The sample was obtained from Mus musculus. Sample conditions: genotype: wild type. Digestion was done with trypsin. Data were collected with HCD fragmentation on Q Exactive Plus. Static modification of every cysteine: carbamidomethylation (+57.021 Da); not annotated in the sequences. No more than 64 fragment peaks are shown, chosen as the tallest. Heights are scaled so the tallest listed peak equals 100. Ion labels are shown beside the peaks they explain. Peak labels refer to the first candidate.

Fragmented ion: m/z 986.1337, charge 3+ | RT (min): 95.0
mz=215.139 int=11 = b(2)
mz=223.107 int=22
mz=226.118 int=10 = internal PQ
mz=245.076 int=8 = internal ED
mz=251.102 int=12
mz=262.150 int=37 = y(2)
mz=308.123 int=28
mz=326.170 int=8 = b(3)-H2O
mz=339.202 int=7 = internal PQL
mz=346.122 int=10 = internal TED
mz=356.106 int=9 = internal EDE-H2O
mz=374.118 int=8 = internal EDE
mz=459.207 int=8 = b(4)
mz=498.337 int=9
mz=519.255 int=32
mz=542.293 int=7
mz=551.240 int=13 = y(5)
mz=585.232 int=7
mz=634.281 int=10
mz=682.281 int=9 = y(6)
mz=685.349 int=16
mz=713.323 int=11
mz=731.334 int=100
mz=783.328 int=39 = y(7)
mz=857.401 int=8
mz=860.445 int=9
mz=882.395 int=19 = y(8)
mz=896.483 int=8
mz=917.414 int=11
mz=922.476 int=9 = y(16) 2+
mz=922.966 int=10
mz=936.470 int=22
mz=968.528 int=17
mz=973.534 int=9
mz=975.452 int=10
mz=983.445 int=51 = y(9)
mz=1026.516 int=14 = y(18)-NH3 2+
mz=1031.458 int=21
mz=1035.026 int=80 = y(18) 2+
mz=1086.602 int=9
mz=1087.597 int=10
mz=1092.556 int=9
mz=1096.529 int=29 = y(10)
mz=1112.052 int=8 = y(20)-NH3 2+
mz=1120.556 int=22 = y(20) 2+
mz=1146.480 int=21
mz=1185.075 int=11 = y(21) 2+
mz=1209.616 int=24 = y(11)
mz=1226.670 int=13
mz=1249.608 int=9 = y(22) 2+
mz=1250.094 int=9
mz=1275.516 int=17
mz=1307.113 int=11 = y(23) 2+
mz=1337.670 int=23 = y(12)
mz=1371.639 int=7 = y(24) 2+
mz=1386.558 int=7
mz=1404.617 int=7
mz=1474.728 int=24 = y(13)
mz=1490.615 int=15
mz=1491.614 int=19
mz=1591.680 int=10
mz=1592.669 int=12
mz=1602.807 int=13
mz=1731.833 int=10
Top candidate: LTEDEEGNPQLQQHQLITVTMSSDSR, probability 0.99
Chemical formula: C121H198N36O48S | Calculated mass: 2955.3880 Da | Mass error: -2.9 ppm | Explained intensity: 48% | Bonds covered: 17 of 25 | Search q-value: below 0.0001 | Protein's organism: Mus musculus | Observed mass: 2955.379 Da | Residues the ladder does not order: L1-T2, G7-N8, P9-Q10, L11-Q13, S22-D24, S25-R26